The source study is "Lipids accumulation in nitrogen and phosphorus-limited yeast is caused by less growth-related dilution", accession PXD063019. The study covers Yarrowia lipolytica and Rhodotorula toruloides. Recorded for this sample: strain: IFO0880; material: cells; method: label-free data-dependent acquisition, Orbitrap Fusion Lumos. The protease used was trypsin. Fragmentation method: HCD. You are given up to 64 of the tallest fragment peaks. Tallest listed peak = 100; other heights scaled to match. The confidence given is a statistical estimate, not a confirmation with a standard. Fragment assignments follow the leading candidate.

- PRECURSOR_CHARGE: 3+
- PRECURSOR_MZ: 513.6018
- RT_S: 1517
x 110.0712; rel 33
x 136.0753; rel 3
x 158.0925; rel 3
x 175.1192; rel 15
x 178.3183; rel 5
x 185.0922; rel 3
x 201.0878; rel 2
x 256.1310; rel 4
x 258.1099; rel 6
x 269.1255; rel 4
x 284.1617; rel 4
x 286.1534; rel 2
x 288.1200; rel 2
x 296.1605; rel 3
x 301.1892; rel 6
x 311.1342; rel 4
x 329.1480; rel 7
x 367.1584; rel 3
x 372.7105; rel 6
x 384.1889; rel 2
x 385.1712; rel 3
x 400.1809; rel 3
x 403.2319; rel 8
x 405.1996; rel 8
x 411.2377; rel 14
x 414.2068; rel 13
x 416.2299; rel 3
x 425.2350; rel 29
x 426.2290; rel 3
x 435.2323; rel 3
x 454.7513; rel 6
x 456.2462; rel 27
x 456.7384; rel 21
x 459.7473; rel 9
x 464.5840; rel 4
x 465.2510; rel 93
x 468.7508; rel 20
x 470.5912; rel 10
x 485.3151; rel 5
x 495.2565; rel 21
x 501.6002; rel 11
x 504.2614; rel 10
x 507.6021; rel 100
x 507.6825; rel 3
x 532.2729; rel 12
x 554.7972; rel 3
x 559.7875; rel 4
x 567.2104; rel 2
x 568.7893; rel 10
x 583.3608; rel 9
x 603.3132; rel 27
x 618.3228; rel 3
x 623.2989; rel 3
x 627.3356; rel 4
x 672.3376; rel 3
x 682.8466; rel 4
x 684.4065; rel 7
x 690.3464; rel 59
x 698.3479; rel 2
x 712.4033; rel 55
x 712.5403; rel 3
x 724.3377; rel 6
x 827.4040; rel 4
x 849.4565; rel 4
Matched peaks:
175.1192 y1
403.2319 y3
532.2729 y4
603.3132 y5
690.3464 y6
827.4040 y7
414.2068 y7²⁺
627.3356 y11²⁺
470.5912 y12³⁺
286.1534 b2
583.3608 b5
712.4033 b6
849.4565 b7
425.2350 b7²⁺
468.7508 b8²⁺
504.2614 b9²⁺
568.7893 b10²⁺
618.3228 b11²⁺
682.8466 b12²⁺
158.0925 y1-NH3
672.3376 y6-H2O
405.1996 y7-H2O²⁺
269.1255 b2-NH3
416.2299 b7-H2O²⁺
459.7473 b8-H2O²⁺
495.2565 b9-H2O²⁺
559.7875 b10-H2O²⁺
684.4065 a6
507.6021 prec-H2O³⁺
201.0878 int(AE)
288.1200 int(SAE)
110.0712 H immonium
Top hit: ERLIAEHSAEVER
Confidence: very strong
Molecular formula: C64H107N21O23
Mass error: -0.8 ppm
Share of listed intensity explained: 65%
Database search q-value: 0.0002
Precursor neutral mass: 1537.784 Da